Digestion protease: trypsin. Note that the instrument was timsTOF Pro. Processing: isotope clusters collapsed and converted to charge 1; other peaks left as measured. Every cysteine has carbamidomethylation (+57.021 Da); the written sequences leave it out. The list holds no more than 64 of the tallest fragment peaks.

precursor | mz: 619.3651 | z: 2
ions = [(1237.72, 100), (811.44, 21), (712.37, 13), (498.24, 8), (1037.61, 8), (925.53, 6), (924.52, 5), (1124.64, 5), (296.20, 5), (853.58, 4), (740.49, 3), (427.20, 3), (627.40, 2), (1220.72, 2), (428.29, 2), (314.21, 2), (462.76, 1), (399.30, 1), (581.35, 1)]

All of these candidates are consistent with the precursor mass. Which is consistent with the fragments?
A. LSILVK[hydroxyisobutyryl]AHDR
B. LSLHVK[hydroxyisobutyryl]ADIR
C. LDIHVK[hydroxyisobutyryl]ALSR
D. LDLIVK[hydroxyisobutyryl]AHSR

A
b and y ions matched to peaks: 10 for A, 5 for B, 1 for C and 1 for D.

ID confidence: 90%
Annotated peaks:
m/z 296.20: b3-H2O
m/z 314.21: b3
m/z 427.20: y3
m/z 462.76: y7²⁺
m/z 498.24: y4
m/z 712.37: y5
m/z 740.49: b6
m/z 811.44: y6
m/z 924.52: y7
m/z 1037.61: y8
m/z 1124.64: y9
m/z 1237.72: prec